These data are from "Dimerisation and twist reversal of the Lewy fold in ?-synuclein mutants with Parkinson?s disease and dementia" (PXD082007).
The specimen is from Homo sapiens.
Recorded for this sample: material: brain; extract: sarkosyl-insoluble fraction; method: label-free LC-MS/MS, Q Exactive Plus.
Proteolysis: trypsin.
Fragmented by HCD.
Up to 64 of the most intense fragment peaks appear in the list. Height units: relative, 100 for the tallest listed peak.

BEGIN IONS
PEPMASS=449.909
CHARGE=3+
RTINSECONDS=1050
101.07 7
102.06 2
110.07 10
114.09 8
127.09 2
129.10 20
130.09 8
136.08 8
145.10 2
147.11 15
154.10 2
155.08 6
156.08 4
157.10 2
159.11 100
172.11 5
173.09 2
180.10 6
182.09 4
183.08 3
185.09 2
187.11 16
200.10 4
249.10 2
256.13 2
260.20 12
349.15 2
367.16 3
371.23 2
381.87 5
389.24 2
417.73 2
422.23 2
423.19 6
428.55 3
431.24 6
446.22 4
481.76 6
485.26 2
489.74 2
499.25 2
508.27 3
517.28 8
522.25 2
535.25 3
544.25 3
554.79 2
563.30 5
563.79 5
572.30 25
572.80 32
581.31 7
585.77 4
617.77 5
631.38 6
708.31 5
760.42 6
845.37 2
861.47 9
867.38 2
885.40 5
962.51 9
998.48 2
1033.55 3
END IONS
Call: SVQATTENKELK
Assignment confidence: very strong, 99%
Modified residues: none
Monoisotopic mass: 1346.7042 Da
Backbone bonds with an ion: 9 of 11
Source protein: Delta(3,5)-Delta(2,4)-dienoyl-CoA isomerase, mitochondrial (ECH1, Q13011)
Species: Homo sapiens
Measured neutral mass: 1346.705 Da
Assigned peaks: 147.11 (y1), 260.20 (y2), 389.24 (y3), 631.38 (y5), 760.42 (y6), 861.47 (y7), 431.24 (y7^2), 962.51 (y8), 481.76 (y8^2), 1033.55 (y9), 517.28 (y9^2), 581.31 (y10^2), 187.11 (b2), 129.10 (y1-H2O), 130.09 (y1-NH3), 371.23 (y3-H2O), 422.23 (y7-H2O^2), 508.27 (y9-H2O^2), 572.30 (y10-H2O^2), 572.80 (y10-NH3^2), 159.11 (a2), 145.10 (int AT-CO), 155.08 (int AT-H2O), 172.11 (int QA-CO), 173.09 (int AT), 200.10 (int QA), 101.07 (immonium Q), 102.06 (immonium E)